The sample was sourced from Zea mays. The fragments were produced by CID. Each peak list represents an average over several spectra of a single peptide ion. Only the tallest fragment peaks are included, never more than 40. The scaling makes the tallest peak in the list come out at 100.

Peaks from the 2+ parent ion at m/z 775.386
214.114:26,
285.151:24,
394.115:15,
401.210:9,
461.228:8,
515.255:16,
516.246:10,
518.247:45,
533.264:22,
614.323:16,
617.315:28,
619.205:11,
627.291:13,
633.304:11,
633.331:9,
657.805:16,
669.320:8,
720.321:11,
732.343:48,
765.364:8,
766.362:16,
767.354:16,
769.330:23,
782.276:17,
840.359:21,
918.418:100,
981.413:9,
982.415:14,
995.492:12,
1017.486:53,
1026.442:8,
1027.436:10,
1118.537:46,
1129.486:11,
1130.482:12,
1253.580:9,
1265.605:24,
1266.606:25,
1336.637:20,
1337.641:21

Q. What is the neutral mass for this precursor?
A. Take the m/z, subtract 1.00728, multiply what remains by 2, and you get 1548.757 Da.

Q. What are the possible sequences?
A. NVAFTVWDVGGQEK, 99%

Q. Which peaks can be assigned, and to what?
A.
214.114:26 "b2",
285.151:24 "b3",
394.115:15 "?",
401.210:9 "?",
461.228:8 "y4",
515.255:16 "b5-H2O",
516.246:10 "?",
518.247:45 "y5",
533.264:22 "b5",
614.323:16 "b6-H2O",
617.315:28 "y6",
619.205:11 "?",
627.291:13 "?",
633.304:11 "y11^2+",
633.331:9 "?",
657.805:16 "?",
669.320:8 "?",
720.321:11 "?",
732.343:48 "y7",
765.364:8 "?",
766.362:16 "prec-H2O^2+",
767.354:16 "?",
769.330:23 "?",
782.276:17 "?",
840.359:21 "?",
918.418:100 "y8",
981.413:9 "?",
982.415:14 "?",
995.492:12 "?",
1017.486:53 "y9",
1026.442:8 "?",
1027.436:10 "?",
1118.537:46 "y10",
1129.486:11 "?",
1130.482:12 "?",
1253.580:9 "?",
1265.605:24 "y11",
1266.606:25 "y11 13C",
1336.637:20 "y12",
1337.641:21 "y12 13C"

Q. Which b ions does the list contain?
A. b2, b3 and b5.

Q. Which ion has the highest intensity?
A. The ion y8 accounts for m/z 918.418: the last 8 residues (WDVGGQEK), charge 1+.

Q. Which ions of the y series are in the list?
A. y4, y5, y6, y7, y8, y9, y10, y11 and y12.

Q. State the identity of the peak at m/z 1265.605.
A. m/z 1265.605 is due to y11, that is, the last 11 residues (FTVWDVGGQEK), charge 1+.